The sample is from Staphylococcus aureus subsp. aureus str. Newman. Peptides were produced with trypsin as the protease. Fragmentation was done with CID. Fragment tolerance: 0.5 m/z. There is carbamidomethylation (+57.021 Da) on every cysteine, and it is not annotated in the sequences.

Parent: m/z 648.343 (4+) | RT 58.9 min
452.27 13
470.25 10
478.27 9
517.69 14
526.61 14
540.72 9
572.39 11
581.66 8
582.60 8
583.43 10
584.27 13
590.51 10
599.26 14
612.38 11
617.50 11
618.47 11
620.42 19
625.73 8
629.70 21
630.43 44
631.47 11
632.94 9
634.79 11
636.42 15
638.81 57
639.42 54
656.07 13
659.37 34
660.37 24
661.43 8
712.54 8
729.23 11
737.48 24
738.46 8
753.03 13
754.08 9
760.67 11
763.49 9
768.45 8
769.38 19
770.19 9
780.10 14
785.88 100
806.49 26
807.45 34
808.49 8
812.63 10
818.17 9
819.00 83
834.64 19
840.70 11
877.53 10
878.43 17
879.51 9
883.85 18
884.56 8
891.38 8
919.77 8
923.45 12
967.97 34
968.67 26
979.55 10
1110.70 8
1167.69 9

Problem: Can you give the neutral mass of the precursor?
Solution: That works out to 2589.343 Da: (m/z − 1.00728) × 4.

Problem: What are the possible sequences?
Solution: K[Label:13C(6)15N(2)]VVANK[Label:13C(6)15N(2)]PASGTQIIDEWGEHQMK[Label:13C(6)15N(2)], probability 99%

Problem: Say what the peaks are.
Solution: 923.45 (y7), 883.85 (y15++), 919.77 (y16++), 967.97 (y17++), 785.88 (y21+++), 819.00 (y22+++), 599.26 (b12++), 656.07 (b13++), 712.54 (b14++), 834.64 (b16++), 807.45 (b8-NH3), 808.49 (b8-NH3 isotope)